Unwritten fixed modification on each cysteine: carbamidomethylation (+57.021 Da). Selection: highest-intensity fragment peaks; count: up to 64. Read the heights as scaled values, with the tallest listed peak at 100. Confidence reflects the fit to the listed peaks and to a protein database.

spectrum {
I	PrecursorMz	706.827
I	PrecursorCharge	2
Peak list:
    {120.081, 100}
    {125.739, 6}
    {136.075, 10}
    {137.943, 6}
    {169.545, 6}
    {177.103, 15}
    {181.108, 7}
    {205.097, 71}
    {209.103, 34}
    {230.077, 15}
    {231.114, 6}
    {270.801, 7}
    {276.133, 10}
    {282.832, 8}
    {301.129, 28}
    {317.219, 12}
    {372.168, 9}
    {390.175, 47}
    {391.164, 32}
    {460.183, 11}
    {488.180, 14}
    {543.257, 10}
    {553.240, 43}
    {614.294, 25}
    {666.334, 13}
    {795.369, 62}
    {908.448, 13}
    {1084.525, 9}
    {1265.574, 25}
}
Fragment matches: 120.081 immonium F; 136.075 immonium Y; 177.103 a2; 181.108 int(HA-CO); 205.097 b2; 209.103 int(HA); 230.077 int(DN); 276.133 b3; 301.129 int(YH); 372.168 y3-H2O; 390.175 y3; 391.164 b4; 488.180 b5-NH3; 543.257 int(EIYH); 553.240 y4; 666.334 y5; 795.369 y6; 908.448 y7; 1265.574 y11
Shortlist:
1. FGADNLEIYHAY: 0.99
Formula: C66H89N15O20; Explained intensity: 85%; Protein: thioredoxin-disulfide reductase (NADPH) (LOC113504568, A0A7E5WPX5); Position in protein: 427-438; Organism: Trichoplusia ni; Cleavage: one end was not made by the enzyme; Residues the ladder does not order: H10-Y12

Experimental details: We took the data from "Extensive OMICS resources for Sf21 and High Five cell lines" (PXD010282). Organisms in this study: Spodoptera frugiperda and Trichoplusia ni. Recorded for this sample: strain: High Five; material: cells; extract: tryptic peptides, high pH reversed-phase prefractionated; method: MaxQuant Andromeda peak list, HCD FTMS. The digestion used trypsin. Where isotope peaks gave a fragment's charge, it was converted to its singly charged m/z.